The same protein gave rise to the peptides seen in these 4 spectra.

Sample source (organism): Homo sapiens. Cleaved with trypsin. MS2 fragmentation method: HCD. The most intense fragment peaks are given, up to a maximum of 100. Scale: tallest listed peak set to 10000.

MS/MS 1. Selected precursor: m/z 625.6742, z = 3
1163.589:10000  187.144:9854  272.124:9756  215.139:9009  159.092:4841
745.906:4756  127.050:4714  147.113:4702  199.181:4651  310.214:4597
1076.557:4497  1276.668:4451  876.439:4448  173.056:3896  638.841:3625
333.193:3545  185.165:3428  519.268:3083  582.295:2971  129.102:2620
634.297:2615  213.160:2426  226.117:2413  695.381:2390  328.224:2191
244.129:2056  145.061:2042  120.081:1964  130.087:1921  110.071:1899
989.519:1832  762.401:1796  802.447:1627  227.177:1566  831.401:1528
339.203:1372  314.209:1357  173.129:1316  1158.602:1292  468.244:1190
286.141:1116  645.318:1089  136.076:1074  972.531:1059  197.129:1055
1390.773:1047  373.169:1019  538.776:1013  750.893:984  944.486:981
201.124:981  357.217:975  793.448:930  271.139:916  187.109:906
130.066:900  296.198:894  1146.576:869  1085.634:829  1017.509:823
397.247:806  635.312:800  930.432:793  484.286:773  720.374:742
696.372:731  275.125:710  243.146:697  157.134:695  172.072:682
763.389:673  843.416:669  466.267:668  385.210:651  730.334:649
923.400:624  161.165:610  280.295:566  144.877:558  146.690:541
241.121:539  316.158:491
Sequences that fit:
1) GDVLTLLSSINKDWWK, very high, 99%
Fragment ions:
y1-H2O	129.102
y1-NH3	130.087
a2	145.061
y1	147.113
immonium W	159.092
b2	173.056
internal-LS-CO	173.129
internal-VL-CO	185.165
internal-LT-CO	187.144
internal-LT-H2O	197.129
internal-LL-CO	199.181
internal-LS	201.124
internal-VL	213.160
internal-LT	215.139
internal-LL	227.177
internal-NK	243.146
a3	244.129
b3	272.124
internal-VLT-H2O	296.198
internal-LTL-H2O	310.214
internal-VLT	314.209
internal-LTL	328.224
y2	333.193
a4	357.217
internal-WW	373.169
b4	385.210
b5-H2O	468.244
y3	519.268
y8++	538.776
y9++	582.295
y4	634.297
y10++	638.841
y11++	695.381
y12++	745.906
y5	762.401
b14-NH3++	763.389
y13-H2O++	793.448
y13++	802.447
y6	876.439
y7	989.519
y8	1076.557
y9-NH3	1146.576
y9	1163.589
y10	1276.668

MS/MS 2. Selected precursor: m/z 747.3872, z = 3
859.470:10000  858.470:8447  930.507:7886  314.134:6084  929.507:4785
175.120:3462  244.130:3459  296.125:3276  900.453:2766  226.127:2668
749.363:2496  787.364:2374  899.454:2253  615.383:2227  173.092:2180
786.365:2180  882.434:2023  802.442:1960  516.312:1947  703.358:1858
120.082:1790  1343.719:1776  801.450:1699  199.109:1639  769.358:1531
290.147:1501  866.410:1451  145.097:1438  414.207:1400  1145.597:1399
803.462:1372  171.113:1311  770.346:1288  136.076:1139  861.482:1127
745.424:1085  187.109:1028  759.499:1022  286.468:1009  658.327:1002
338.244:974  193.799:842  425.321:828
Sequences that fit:
1) TAAINADELPTDVAGGEVLLDR, very high, 99%
Fragment ions:
a2	145.097
b2	173.092
y1	175.120
b3	244.130
y2	290.147
internal-PTD-H2O	296.125
internal-PTD	314.134
y4	516.312
y5	615.383
b8	786.365
y7	801.450
y8	858.470
b9	899.454
y9	929.507

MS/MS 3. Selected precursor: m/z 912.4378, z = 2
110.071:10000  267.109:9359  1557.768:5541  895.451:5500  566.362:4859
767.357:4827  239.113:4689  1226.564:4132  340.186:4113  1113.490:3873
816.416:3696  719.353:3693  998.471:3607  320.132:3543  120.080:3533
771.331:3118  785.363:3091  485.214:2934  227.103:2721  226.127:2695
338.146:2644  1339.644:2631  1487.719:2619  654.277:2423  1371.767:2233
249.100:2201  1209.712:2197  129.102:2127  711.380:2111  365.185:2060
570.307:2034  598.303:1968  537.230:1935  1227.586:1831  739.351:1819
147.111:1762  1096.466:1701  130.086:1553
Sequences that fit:
1) HEAFLLDLNSFGDSMK, very high, 99%
Fragment ions:
immonium H	110.071
immonium F	120.080
y1-H2O	129.102
y1-NH3	130.086
y1	147.111
a2	239.113
b2-H2O	249.100
b2	267.109
b3-H2O	320.132
b3	338.146
y3	365.185
b4	485.214
y5	537.230
b5	598.303
b6	711.380
y7	771.331
y9	998.471
y10-NH3	1096.466
y10	1113.490
y11	1226.564
y12	1339.644
y14	1557.768

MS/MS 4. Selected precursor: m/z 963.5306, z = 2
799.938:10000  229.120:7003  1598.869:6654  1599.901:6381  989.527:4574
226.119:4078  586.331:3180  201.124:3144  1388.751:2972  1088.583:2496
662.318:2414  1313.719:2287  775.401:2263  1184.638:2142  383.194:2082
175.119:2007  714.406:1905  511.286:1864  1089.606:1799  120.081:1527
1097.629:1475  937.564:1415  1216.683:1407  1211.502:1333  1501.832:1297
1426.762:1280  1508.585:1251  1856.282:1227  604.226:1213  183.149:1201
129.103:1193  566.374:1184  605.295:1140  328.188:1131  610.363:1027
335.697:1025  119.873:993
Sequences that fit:
1) DLVPLGDKVTILGETAER, very high, 99%
Fragment ions:
y1	175.119
a2	201.124
b2	229.120
b3	328.188
internal-PLGD	383.194
b10-NH3++	511.286
y5	605.295
y6	662.318
y7	775.401
y15++	799.938
y9	989.527
y10	1088.583
y11	1216.683
y12-H2O	1313.719
y13	1388.751
y14	1501.832
y15	1598.869

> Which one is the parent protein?
Spectrin alpha chain, erythrocytic 1 (SPTA1, P02549).